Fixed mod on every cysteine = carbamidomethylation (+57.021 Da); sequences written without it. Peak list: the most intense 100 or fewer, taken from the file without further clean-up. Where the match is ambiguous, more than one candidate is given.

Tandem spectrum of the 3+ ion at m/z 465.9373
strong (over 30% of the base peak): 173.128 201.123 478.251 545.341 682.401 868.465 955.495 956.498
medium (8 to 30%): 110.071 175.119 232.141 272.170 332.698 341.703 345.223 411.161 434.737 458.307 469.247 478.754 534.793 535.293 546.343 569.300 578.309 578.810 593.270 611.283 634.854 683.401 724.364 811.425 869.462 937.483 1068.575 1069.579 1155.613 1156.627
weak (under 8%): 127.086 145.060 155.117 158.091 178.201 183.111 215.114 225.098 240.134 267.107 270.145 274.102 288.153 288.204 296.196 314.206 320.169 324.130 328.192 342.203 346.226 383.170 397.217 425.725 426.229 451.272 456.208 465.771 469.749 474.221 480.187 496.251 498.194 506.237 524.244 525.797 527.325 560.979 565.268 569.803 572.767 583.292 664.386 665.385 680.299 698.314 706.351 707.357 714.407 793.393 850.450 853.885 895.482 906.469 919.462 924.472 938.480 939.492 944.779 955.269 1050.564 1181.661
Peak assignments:
y9: 955.495
y5: 545.341
y6: 682.401
internal IS-CO: 173.128
y9(2+): 478.251
y8: 868.465
internal IS: 201.123
y9+i: 956.498
y11: 1155.613
y11(2+): 578.309
y10: 1068.575
imm. H: 110.071
y4: 458.307
y3: 345.223
y6(2+): 341.703
y1: 175.119
y2: 232.141
y8(2+): 434.737
y6+i: 683.401
y8+i: 869.462
y9-H2O: 937.483
y9-H2O(2+): 469.247
y10(2+): 534.793
y11(2+)+i: 578.810
y12(2+): 634.854
y9(2+)+i: 478.754
y11-H2O(2+): 569.300
y6-H2O(2+): 332.698
y5+i: 546.343
y10+i: 1069.579
internal SGEH: 411.161
y10(2+)+i: 535.293
y1-NH3: 158.091
y9-H2O(2+)+i: 469.749
internal ISL-H2O: 296.196
internal IS-H2O: 183.111
y9-H2O+i: 938.480
y6-H2O: 664.386
y7-H2O(2+): 397.217
internal SGE: 274.102
y8-H2O: 850.450
y2-NH3: 215.114
internal GEH: 324.130
y10-H2O: 1050.564
internal EH: 267.107
internal HS: 225.098
y5-H2O: 527.325
y6(2+)+i: 342.203
y11-H2O(2+)+i: 569.803
b8(2+): 426.229
internal SLS: 288.153
y3+i: 346.226
internal ISL: 314.206
y8-H2O(2+): 425.725
b7: 714.407
y6-H2O+i: 665.385
internal SG: 145.060
internal SLS-H2O: 270.145
Likeliest peptide: (+28.03)-VISLSGEHSIIGR, probable
Monoisotopic mass: 1394.7882 Da
Mass error: +1.4 ppm
Explained intensity: 83%
Bond coverage: 11 of 12
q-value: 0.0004
Source protein: Superoxide dismutase [Cu-Zn] (Sod1, P08228)
Residues: 104-116
Order not fixed by the main ion series: G6-E7

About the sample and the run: organism=Mus musculus. The sample: strain: C57BL/6; material: primary cortical neurons (embryonic, 7 days in vitro); medium: neurobasal medium with B27; extract: N-terminal peptide enrichment (TAILS); fraction: fraction 2. Protease: trypsin. Fragment spectra were generated by HCD and measured on LTQ Orbitrap.